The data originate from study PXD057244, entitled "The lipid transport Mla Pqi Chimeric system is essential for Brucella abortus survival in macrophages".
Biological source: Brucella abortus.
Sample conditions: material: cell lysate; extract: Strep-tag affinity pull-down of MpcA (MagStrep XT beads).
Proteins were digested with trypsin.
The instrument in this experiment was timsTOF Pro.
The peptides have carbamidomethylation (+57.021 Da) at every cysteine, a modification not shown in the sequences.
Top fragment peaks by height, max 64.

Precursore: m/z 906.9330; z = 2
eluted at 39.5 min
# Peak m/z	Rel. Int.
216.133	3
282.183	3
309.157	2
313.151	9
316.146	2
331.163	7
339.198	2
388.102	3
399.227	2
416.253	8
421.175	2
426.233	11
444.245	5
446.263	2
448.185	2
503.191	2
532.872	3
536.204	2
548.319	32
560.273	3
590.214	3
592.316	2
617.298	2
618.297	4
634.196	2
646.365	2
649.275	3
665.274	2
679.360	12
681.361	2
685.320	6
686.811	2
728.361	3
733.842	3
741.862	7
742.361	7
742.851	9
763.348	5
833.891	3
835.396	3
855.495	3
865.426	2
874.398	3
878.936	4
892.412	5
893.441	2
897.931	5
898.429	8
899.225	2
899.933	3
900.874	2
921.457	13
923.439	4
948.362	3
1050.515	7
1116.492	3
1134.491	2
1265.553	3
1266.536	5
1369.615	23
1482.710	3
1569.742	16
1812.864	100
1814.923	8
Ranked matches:
1) SGVSIN[+0.9840]GFEGGQMPIYR: 0.85
2) anything else: 0.15
Molecular formula: C79H121N21O26S; Precursor error: +0.1 ppm; Matched intensity: 72%; Backbone bonds with an ion: 7 of 16; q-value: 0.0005; Source protein: Large ribosomal subunit protein uL15 (rplO, Q57CS7); Residues: 42-58; Observed mass: 1811.851 Da; Stretches of unproven order: S1-V3, N6-F8, G10-Q12, P14-R17
Peak identities: a3 at 216.13; b4-H2O at 313.15; b4 at 331.16; a5 at 416.25; b5-H2O at 426.23; b5 at 444.25; y4 at 548.32; y5 at 679.36; y12^2 at 685.32; y13^2 at 741.86; y13^2 iso1 at 742.36; b8 at 763.35; b9-H2O at 874.40; b9 at 892.41; precursor-H2O^2 at 897.93; precursor-NH3^2 at 898.43; y8 at 921.46; y9 at 1050.52; b12-H2O at 1116.49; b12 at 1134.49; b13 at 1265.55; y12 at 1369.62; y13 at 1482.71; y14 at 1569.74; precursor at 1812.86